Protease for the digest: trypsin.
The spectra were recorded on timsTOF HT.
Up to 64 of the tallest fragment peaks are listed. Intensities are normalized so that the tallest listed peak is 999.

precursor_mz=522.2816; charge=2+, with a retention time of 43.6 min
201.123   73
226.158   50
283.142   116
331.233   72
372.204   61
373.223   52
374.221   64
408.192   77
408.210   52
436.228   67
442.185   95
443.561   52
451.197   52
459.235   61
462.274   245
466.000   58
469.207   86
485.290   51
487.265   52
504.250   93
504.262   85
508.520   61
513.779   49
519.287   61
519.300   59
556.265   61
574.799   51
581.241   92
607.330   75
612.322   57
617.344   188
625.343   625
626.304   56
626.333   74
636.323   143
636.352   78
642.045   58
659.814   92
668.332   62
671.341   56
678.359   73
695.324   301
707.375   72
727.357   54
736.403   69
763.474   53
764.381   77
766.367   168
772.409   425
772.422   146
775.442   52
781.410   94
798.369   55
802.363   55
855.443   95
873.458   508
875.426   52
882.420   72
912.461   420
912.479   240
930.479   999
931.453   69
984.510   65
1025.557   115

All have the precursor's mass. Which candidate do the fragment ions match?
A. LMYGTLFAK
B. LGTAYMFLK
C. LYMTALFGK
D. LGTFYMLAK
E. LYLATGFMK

LGTFYMLAK, labeled D. Tally of matched b and y ions: 2 for A, 3 for B, 2 for C, 6 for D and 1 for E.

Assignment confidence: high
Peak assignments:
331.233  y3 +LAK
462.274  y4 +M
625.343  y5 +Y
772.409  y6 +F
873.458  y7 +T
930.479  y8 +G
201.123  y2-NH3
855.443  y7-H2O
912.461  y8-H2O
695.324  b6-H2O
513.779  precursor-NH3++
442.185  int(FYM)
469.207  int(GTFY)